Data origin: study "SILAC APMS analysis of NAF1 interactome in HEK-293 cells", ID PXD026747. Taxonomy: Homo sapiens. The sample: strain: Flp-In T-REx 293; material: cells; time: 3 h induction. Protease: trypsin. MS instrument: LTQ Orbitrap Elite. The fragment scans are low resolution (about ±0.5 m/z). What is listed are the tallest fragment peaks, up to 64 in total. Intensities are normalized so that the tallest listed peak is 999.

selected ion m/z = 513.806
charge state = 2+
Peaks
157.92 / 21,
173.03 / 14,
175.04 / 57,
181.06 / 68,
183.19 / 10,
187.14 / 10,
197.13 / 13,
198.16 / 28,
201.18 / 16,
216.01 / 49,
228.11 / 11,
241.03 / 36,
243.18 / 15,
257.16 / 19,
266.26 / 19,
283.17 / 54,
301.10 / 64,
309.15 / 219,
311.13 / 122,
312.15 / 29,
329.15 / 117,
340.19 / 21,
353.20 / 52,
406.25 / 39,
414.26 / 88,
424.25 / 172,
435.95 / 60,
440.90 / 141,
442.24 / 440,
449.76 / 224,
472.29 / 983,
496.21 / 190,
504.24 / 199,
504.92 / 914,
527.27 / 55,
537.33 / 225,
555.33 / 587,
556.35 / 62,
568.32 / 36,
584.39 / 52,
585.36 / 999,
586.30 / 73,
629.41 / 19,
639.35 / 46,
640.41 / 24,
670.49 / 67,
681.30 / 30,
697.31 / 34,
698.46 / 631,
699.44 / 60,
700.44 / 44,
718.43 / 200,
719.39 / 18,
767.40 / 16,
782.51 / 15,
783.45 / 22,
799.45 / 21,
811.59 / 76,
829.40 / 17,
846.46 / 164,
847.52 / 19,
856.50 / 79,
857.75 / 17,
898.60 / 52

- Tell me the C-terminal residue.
  The residue is arginine (R).

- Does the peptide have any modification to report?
  Yes, report a heavy SILAC label on R9.

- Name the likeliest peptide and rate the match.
  GASLLLYQR[Label:13C(6)] (prob. 99%)

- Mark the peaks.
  {"y4": 585.36, "y3": 472.29, "precursor-H2O^2": 504.92, "y5": 698.46, "b6": 555.33, "b5": 442.24, "b6-H2O": 537.33, "y7^2": 449.76, "y2": 309.15, "b7": 718.43, "b5-H2O": 424.25, "b8": 846.46, "y7-H2O^2": 440.90, "b4-H2O": 311.13, "b4": 329.15, "a5": 414.26, "y6": 811.59, "y4 13C": 586.30, "y1": 181.06, "b6 13C": 556.35, "y5 13C": 699.44, "y7": 898.60, "b3": 216.01, "y6^2": 406.25, "y4-NH3": 568.32, "y5-NH3": 681.30, "b3-H2O": 198.16, "b8 13C": 847.52, "b7 13C": 719.39}